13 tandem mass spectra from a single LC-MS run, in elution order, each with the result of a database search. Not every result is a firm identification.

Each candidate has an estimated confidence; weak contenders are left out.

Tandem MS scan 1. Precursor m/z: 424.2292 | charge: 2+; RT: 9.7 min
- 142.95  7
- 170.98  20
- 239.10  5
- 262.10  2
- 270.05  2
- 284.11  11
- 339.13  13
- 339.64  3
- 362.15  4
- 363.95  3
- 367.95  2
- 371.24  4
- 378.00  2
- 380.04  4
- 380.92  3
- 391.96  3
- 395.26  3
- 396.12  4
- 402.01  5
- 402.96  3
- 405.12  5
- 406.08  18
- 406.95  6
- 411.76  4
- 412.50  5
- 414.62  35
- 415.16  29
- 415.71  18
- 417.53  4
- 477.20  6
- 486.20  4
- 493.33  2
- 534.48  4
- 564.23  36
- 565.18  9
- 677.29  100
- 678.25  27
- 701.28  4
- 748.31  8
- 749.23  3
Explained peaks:
170.98	b2
239.10	y4²⁺
284.11	b3
339.13	y6²⁺
362.15	y3
371.24	b4
415.16	prec-H2O²⁺
477.20	y4
486.20	b5
564.23	y5
565.18	y5 13C
677.29	y6
678.25	y6 13C
701.28	b7
748.31	y7
749.23	y7 13C
Possible identities: {"VAISDSQK": 0.99}
Precursor error: -1.0 ppm
Order not shown by the fragments: S6-Q7

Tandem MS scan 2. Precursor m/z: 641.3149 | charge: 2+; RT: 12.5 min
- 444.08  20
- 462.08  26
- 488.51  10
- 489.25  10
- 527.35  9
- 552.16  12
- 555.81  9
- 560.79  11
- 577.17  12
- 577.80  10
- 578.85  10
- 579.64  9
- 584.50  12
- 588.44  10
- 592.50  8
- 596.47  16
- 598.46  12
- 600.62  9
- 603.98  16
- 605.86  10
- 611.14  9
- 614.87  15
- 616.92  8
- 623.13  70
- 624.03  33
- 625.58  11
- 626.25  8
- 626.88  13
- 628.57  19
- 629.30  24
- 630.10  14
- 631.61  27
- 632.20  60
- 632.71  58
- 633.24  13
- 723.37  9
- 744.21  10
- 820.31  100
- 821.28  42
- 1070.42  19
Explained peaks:
444.08	b4-H2O
462.08	b4
489.25	y4
626.25	y5
632.20	prec-H2O²⁺
723.37	y6
820.31	y7
821.28	y7 13C
1070.42	y9
Possible identities: {"PNSYPPHNVEK": 0.99}
Precursor error: +0.2 ppm
Order not shown by the fragments: P1-N2, S3-Y4, N8-K11

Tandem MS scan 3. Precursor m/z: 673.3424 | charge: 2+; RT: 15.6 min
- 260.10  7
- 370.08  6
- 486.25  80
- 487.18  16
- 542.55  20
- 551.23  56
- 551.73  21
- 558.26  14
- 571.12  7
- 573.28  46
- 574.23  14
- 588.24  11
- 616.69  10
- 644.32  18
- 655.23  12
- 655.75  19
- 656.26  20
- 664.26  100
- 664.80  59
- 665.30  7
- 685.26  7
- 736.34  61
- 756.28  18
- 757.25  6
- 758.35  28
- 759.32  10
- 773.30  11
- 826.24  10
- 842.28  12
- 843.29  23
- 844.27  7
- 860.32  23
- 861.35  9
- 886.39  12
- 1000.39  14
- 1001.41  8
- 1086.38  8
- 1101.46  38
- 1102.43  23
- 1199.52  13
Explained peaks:
260.10	y2
486.25	y4
487.18	y4 13C
551.23	y10²⁺
571.12	b5-NH3
573.28	y5
574.23	y5 13C
588.24	b5
616.69	y11²⁺
644.32	y6
664.26	prec-H2O²⁺
685.26	b6-NH3
756.28	b7-NH3
757.25	b7-NH3 13C
758.35	y7
759.32	y7 13C
773.30	b7
842.28	b8-H2O
843.29	b8-NH3
844.27	b8-NH3 13C
860.32	b8
861.35	b8 13C
886.39	y8
1000.39	y9
1001.41	y9 13C
1086.38	b10
1101.46	y10
1102.43	y10 13C
1199.52	b11
Possible identities: {"LMTNQNASPELK": 0.99}
Precursor error: -0.4 ppm
Order not shown by the fragments: P9-E10

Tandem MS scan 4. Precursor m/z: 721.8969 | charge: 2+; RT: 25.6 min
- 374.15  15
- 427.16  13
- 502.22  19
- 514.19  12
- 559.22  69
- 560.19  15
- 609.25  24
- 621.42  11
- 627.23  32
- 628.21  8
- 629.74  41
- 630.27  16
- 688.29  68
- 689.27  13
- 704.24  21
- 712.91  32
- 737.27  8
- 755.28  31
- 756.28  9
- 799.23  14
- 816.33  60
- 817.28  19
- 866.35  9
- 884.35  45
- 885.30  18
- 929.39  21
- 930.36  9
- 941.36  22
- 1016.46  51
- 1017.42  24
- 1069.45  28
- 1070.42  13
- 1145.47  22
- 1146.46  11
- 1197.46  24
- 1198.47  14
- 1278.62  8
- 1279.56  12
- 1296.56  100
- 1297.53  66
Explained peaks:
374.15	y3
427.16	b4
502.22	y4
514.19	b5
559.22	y5
560.19	y5 13C
609.25	b6-H2O
627.23	b6
628.21	b6 13C
629.74	y11²⁺
688.29	y6
689.27	y6 13C
712.91	prec-H2O²⁺
737.27	b7-H2O
755.28	b7
756.28	b7 13C
799.23	y7-NH3
816.33	y7
817.28	y7 13C
866.35	b8-H2O
884.35	b8
885.30	b8 13C
929.39	y8
930.36	y8 13C
941.36	b9
1016.46	y9
1017.42	y9 13C
1069.45	b10
1070.42	b10 13C
1145.47	y10
1146.46	y10 13C
1197.46	b11
1198.47	b11 13C
1278.62	b12-H2O
1279.56	b12-NH3
1296.56	b12
1297.53	b12 13C
Possible identities: {"ALLESLQEGQQVK": 0.99}
Precursor error: +1.1 ppm
Order not shown by the fragments: A1-L2

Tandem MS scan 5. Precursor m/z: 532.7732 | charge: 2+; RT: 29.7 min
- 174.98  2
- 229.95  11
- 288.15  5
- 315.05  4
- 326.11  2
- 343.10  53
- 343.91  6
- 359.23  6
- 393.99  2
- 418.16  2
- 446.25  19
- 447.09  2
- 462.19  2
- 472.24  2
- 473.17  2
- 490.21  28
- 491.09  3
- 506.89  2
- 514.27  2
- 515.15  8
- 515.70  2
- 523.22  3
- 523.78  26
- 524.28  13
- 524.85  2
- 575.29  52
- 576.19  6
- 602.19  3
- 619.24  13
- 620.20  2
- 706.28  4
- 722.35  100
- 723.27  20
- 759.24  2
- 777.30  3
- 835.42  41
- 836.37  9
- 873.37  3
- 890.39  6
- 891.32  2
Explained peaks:
174.98	y1
229.95	b2
288.15	y2
315.05	a3
326.11	b3-NH3
343.10	b3
359.23	y3
418.16	y7²⁺
446.25	y4
447.09	y4 13C
462.19	a4
473.17	b4-NH3
490.21	b4
491.09	b4 13C
523.78	prec-H2O²⁺
575.29	y5
576.19	y5 13C
602.19	b5-NH3
619.24	b5
620.20	b5 13C
706.28	b6
722.35	y6
723.27	y6 13C
777.30	b7
835.42	y7
836.37	y7 13C
873.37	b8-NH3
890.39	b8
891.32	b8 13C
Possible identities: {"NDLFESALR": 0.99}
Precursor error: +1.9 ppm
Order not shown by the fragments: N1-D2

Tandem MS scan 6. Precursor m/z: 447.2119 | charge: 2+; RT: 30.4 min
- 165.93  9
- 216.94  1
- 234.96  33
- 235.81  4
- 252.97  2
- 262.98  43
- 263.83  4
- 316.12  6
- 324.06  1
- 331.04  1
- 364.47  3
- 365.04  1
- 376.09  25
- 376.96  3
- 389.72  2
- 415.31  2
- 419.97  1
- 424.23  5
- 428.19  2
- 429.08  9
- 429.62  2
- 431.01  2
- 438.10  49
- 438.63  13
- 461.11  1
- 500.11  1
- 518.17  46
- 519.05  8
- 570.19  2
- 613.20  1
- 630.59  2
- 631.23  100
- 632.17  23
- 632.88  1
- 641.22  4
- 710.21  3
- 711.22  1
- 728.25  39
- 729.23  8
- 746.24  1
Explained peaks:
165.93	y1
234.96	a2
252.97	y2
262.98	b2
316.12	y6²⁺
324.06	y3
376.09	b3
376.96	b3 13C
438.10	prec-H2O²⁺
518.17	y5
519.05	y5 13C
570.19	b5
631.23	y6
632.17	y6 13C
641.22	b6
710.21	b7-H2O
711.22	b7-H2O 13C
728.25	b7
729.23	b7 13C
Possible identities: {"DFLGHASF": 0.99}
Precursor error: +1.5 ppm
Order not shown by the fragments: D1-F2, G4-H5

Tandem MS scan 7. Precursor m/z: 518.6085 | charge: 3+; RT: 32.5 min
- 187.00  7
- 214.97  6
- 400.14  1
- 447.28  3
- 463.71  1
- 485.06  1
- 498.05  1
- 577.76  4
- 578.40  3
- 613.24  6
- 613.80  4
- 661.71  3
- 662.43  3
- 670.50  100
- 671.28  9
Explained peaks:
187.00	a2
214.97	b2
400.14	b4
577.76	y10²⁺
613.24	y11²⁺
670.50	y12²⁺
Possible identities: {"TLNADIPLAADHFR": 0.90}
Precursor error: +2.5 ppm
Order not shown by the fragments: T1-L2, D5-R14

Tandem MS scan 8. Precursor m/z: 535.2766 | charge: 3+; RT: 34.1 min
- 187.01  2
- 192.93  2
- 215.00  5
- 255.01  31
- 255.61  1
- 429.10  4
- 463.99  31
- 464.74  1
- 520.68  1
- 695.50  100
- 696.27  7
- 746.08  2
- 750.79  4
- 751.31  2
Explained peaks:
187.01	a2
215.00	b2
463.99	y12³⁺ or b9²⁺
695.50	y12²⁺
Possible identities: {"ITPQSGDDLFVHFK": 0.60}

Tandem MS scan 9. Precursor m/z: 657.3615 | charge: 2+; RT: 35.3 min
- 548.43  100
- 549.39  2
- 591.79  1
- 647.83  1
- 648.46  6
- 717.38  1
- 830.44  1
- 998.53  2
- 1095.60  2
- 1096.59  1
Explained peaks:
548.43	y10²⁺
648.46	prec-H2O²⁺
1095.60	y10
1096.59	y10 13C
Possible identities: {"MSPPQISAEILK": 0.90}
Precursor error: +1.8 ppm
Order not shown by the fragments: M1-S2, P3-K12

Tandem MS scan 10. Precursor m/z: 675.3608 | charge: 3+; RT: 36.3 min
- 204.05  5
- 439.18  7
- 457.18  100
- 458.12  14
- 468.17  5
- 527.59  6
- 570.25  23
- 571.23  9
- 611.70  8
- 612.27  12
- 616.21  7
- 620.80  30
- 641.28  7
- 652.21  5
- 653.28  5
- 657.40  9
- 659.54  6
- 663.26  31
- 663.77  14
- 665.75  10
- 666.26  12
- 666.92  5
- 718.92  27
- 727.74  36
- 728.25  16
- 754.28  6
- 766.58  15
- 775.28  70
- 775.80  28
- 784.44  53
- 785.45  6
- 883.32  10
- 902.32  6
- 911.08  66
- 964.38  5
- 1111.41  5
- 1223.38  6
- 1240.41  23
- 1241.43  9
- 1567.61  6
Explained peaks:
204.05	y2
439.18	y5-H2O
457.18	y5
458.12	y5 13C
527.59	b10²⁺
570.25	y6
611.70	b12-H2O²⁺
620.80	b12²⁺
641.28	b6
653.28	y7-H2O
718.92	b14-H2O²⁺
727.74	b14²⁺
754.28	b7
775.28	b15-H2O²⁺
784.44	y8
785.45	y8 13C
883.32	b8
911.08	b18²⁺
1111.41	b11
1223.38	b12-NH3
1240.41	b12
1241.43	b12 13C
1567.61	b15
Possible identities: {"QVVADQLENGGEITLPGVGK": 0.90}
Precursor error: +1.0 ppm
Order not shown by the fragments: Q1-Q6, N9-G10, I13-T14, P16-V18, G19-K20

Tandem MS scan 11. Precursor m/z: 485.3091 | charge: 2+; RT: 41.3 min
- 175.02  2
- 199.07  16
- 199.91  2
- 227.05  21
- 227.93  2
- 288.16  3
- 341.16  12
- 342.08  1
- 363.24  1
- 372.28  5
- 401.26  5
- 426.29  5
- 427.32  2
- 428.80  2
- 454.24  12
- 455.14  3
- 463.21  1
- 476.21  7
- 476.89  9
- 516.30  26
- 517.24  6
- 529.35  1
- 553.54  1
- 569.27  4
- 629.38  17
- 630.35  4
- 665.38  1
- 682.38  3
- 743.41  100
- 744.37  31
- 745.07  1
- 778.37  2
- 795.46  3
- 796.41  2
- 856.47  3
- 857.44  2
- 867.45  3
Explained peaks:
199.07	a2
227.05	b2
288.16	y2
341.16	b3
372.28	y6²⁺
401.26	y3
426.29	a4
428.80	y7²⁺
454.24	b4
455.14	b4 13C
476.21	prec-H2O²⁺
516.30	y4
517.24	y4 13C
569.27	b5
629.38	y5
630.35	y5 13C
665.38	b6-NH3
682.38	b6
743.41	y6
744.37	y6 13C
795.46	b7
796.41	b7 13C
856.47	y7
857.44	y7 13C
Possible identities: {"LLNIDLLR": 0.99}
Precursor error: +1.8 ppm
Order not shown by the fragments: none

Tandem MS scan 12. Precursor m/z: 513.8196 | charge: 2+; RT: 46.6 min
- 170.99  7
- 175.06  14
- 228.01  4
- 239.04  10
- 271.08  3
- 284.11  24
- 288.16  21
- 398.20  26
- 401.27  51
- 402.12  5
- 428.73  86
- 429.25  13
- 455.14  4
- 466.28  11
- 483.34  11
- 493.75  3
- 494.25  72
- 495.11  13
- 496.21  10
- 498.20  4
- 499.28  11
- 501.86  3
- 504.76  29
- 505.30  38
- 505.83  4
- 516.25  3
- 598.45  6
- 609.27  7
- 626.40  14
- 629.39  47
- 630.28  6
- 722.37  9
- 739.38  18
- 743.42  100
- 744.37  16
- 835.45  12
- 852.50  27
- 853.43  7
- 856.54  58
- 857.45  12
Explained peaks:
170.99	b2
175.06	y1
271.08	y2-NH3
284.11	b3
288.16	y2
398.20	b4
401.27	y3
402.12	y3 13C
428.73	y7²⁺
483.34	a5
494.25	b5-NH3
495.11	b5-NH3 13C
498.20	y4-H2O
499.28	y4-NH3
504.76	prec-H2O²⁺
516.25	y4
609.27	b6-NH3
626.40	b6
629.39	y5
630.28	y5 13C
722.37	b7-NH3
739.38	b7
743.42	y6
744.37	y6 13C
835.45	b8-NH3
852.50	b8
853.43	b8 13C
856.54	y7
857.45	y7 13C
Possible identities: {"GLLNIDLLR": 0.99}
Precursor error: +1.3 ppm
Order not shown by the fragments: G1-L2

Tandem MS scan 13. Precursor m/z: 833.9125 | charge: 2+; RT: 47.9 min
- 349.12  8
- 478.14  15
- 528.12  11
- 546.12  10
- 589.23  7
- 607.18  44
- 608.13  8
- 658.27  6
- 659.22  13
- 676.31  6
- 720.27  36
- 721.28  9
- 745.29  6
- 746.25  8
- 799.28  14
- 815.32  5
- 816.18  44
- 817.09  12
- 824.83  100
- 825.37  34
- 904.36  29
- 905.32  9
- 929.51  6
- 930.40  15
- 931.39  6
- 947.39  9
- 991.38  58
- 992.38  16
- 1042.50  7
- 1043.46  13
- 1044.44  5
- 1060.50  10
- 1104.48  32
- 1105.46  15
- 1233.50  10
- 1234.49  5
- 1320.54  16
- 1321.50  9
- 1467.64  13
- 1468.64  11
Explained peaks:
349.12	y3
478.14	y4
546.12	b5-NH3
589.23	y5-H2O
607.18	y5
608.13	y5 13C
658.27	b6-H2O
659.22	b6-NH3
676.31	b6
720.27	y6
721.28	y6 13C
745.29	b7-H2O
746.25	b7-NH3
815.32	y7-H2O
824.83	prec-H2O²⁺
904.36	y8
905.32	y8 13C
929.51	b9-H2O
930.40	b9-NH3
931.39	b9-NH3 13C
947.39	b9
991.38	y9
992.38	y9 13C
1042.50	b10-H2O
1043.46	b10-NH3
1044.44	b10-NH3 13C
1060.50	b10
1104.48	y10
1105.46	y10 13C
1233.50	y11
1234.49	y11 13C
1320.54	y12
1321.50	y12 13C
1467.64	y13
1468.64	y13 13C
Possible identities: {"QAFSELSALIEESDK": 0.99}
Precursor error: +0.4 ppm
Order not shown by the fragments: Q1-A2, A8-L9, S13-K15

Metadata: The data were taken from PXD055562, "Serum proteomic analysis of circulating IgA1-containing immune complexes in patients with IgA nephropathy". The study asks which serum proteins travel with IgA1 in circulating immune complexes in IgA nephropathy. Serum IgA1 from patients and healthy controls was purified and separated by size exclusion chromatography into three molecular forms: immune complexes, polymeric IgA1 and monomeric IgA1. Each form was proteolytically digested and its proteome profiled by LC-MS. The sample: organism: Homo sapiens; material: blood serum; extract: polymeric IgA1 fraction. Cleaved with trypsin. Data acquired on LTQ Orbitrap Velos. Expect fragment mass errors of up to 0.5 m/z.